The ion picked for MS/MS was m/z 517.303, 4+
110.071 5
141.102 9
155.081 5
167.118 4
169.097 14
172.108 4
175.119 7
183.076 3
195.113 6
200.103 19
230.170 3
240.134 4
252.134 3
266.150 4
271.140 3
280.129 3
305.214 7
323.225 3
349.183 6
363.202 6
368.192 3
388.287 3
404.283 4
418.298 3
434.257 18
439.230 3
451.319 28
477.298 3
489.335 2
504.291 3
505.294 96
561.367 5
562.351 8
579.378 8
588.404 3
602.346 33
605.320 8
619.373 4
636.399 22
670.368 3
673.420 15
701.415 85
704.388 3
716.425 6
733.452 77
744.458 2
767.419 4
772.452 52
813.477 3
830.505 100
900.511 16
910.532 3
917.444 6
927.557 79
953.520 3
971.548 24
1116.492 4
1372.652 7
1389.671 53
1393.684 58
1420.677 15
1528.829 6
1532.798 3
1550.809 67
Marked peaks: [(141.10, "int. AP-CO"), (155.08, "int. PG"), (167.12, "int. PP-CO"), (169.10, "int. AP"), (172.11, "int. AQ-CO"), (195.11, "int. PP"), (200.10, "int. AQ"), (240.13, "int. APA"), (252.13, "int. PPG"), (266.15, "int. PAP"), (271.14, "int. AQA"), (305.21, "tag ion"), (363.20, "int. PAPP"), (368.19, "int. AQAP"), (434.26, "b1"), (451.32, "y1"), (477.30, "a2"), (505.29, "b2"), (561.37, "y2-H2O"), (562.35, "y2-NH3"), (579.38, "y2"), (602.35, "b3"), (619.37, "y3-NH3"), (636.40, "y3"), (673.42, "a4"), (701.42, "b4"), (716.43, "y4-NH3"), (733.45, "y4"), (744.46, "a5"), (772.45, "b5"), (813.48, "y5-NH3"), (830.51, "y5"), (900.51, "b6"), (910.53, "y6-NH3"), (927.56, "y6"), (971.55, "b7")]
Top candidate: (+304.21)-EAPVAQAPAPPPGQK(+304.21)
Confidence: 99%
Mods: a TMTpro tag on the N-terminus and a TMTpro tag on K15 | Chemical formula: C81[13C]14H154N20[15N]4O26 | Share of listed intensity explained: 73% | Cleavages seen: 13 of 14 | Taxon: Rattus norvegicus | Precursor neutral mass: 2065.183 Da | Order not fixed by the main ion series: P8-A9

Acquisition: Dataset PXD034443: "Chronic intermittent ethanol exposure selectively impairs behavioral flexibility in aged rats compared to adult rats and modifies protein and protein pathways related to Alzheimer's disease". The sample under study is from Rattus norvegicus. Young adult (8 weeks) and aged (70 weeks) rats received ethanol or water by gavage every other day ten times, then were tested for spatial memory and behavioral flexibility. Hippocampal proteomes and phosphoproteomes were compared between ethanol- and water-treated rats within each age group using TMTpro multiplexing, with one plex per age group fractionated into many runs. Sample details: material: hippocampus; time: aged (70 weeks old at start); tmt mix: ethanol gavage and water gavage rats; fraction: 23. Protein cleavage by trypsin. Acquisition instrument: Q Exactive HF.